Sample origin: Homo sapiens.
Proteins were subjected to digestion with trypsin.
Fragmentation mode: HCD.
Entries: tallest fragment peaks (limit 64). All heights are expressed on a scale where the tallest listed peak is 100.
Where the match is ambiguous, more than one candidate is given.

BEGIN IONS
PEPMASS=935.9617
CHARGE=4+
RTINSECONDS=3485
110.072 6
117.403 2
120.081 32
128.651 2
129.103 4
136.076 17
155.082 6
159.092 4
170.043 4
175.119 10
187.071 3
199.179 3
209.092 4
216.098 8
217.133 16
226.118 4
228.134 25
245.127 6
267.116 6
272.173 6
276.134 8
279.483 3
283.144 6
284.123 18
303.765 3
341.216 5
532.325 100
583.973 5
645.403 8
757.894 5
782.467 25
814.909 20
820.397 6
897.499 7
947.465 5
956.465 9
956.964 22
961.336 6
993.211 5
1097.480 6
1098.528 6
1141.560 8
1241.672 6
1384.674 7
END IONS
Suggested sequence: LNLLQSHPQEVMYFQPGEPFGSVEDDHIPFLR with an M+1 precursor - highly likely, 90%
Mods: none
Formula: C171H251N43O50S
Intensity explained: 81%
Organism: Homo sapiens
Stretches of unproven order: L1-N2, L4-Q15, P16-E18, P19-F20, G21-V23, E24-D25, P29-L31
Matched peaks: 110.072 is immonium H, 120.081 is immonium F, 136.076 is immonium Y, 155.082 is int PG, 175.119 is y1, 187.071 is int GE, 216.098 is int QS, 217.133 is int PF-CO, 226.118 is int PQ, 228.134 is b2, 245.127 is int PF, 276.134 is int FQ, 284.123 is int PGE, 341.216 is b3, 532.325 is y4, 645.403 is y5, 782.467 is y6, 814.909 is y14^2+, 897.499 is y7, 947.465 is y17-H2O^2+, 956.465 is y17^2+, 956.964 is y17^2+ iso1, 1141.560 is y9, 1241.672 is b11-H2O, 1384.674 is y12